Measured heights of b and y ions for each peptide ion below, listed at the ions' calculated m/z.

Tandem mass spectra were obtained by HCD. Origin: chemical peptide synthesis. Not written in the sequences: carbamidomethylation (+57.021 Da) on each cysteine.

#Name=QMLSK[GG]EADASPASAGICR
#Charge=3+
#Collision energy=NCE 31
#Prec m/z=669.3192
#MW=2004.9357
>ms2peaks
mz[175.12] = 4 <y1>
mz[260.11] = 10 <b2>
mz[332.17] = 1 <y6^2>
mz[335.15] = 3 <y2>
mz[373.19] = 5 <b3>
mz[416.21] = 54 <y8^2>
mz[448.23] = 4 <y3>
mz[459.73] = 5 <y9^2>
mz[460.22] = 4 <b4>
mz[505.26] = 25 <y4>
mz[576.29] = 19 <y5>
mz[663.32] = 55 <y6>
mz[734.36] = 33 <y7>
mz[773.87] = 2 <y14^2>
mz[817.38] = 3 <y15^2>
mz[831.41] = 100 <y8>
mz[873.93] = 2 <y16^2>
mz[916.42] = 2 <b17^2>
mz[918.45] = 17 <y9>
mz[989.48] = 7 <y10>
mz[1088.50] = 2 <b9>
mz[1104.51] = 5 <y11>
mz[1175.55] = 6 <y12>
mz[1304.59] = 1 <y13>
//

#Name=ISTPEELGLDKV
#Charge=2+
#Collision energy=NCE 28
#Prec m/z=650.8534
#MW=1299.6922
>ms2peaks
mz[118.09] = 1 <y1>
mz[201.12] = 13 <b2>
mz[246.18] = 6 <y2>
mz[302.17] = 1 <b3>
mz[361.21] = 5 <y3>
mz[474.29] = 2 <y4>
mz[500.27] = 64 <y9^2>
mz[528.27] = 1 <b5>
mz[531.31] = 14 <y5>
mz[550.80] = 39 <y10^2>
mz[644.40] = 9 <y6>
mz[773.44] = 12 <y7>
mz[902.48] = 9 <y8>
mz[999.54] = 100 <y9>
mz[1100.58] = 24 <y10>
mz[1187.62] = 27 <y11>
//

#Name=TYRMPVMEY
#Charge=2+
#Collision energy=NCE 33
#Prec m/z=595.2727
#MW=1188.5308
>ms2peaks
mz[182.08] = 87 <y1>
mz[265.12] = 3 <b2>
mz[276.63] = 5 <b4^2>
mz[311.12] = 6 <y2>
mz[325.16] = 7 <b5^2>
mz[374.69] = 7 <b6^2>
mz[421.22] = 18 <b3>
mz[442.16] = 4 <y3>
mz[552.26] = 19 <b4>
mz[649.31] = 6 <b5>
mz[748.38] = 100 <b6>
mz[879.42] = 83 <b7>
mz[925.43] = 6 <y7>
mz[1008.46] = 55 <b8>
//

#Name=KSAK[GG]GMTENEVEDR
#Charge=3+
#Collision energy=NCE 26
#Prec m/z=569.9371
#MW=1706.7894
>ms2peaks
mz[175.12] = 14 <y1>
mz[290.15] = 17 <y2>
mz[359.19] = 9 <b6^2>
mz[381.17] = 12 <y6^2>
mz[409.71] = 16 <b7^2>
mz[419.19] = 64 <y3>
mz[445.70] = 5 <y7^2>
mz[474.23] = 30 <b8^2>
mz[496.22] = 14 <y8^2>
mz[518.26] = 100 <y4>
mz[529.31] = 12 <b4>
mz[531.26] = 23 <b9^2>
mz[586.33] = 6 <b5>
mz[595.78] = 40 <b10^2>
mz[645.31] = 7 <b11^2>
mz[647.30] = 50 <y5>
mz[711.32] = 5 <y11^2>
mz[717.37] = 35 <b6>
mz[761.34] = 86 <y6>
mz[790.35] = 16 <y13^2>
mz[818.42] = 20 <b7>
mz[890.39] = 28 <y7>
mz[947.46] = 27 <b8>
mz[991.43] = 18 <y8>
mz[1061.50] = 5 <b9>
mz[1179.49] = 7 <y10>
mz[1190.55] = 6 <b10>
//

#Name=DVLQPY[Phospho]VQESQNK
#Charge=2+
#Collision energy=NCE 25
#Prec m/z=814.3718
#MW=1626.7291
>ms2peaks
mz[215.10] = 21 <b2>
mz[261.16] = 2 <y2>
mz[328.19] = 21 <b3>
mz[456.25] = 8 <b4>
mz[476.25] = 6 <y4>
mz[586.75] = 45 <y9^2>
mz[605.29] = 4 <y5>
mz[650.78] = 12 <y10^2>
mz[707.32] = 6 <y11^2>
mz[733.35] = 5 <y6>
mz[832.42] = 2 <y7>
mz[1075.45] = 2 <y8>
mz[1172.50] = 100 <y9>
//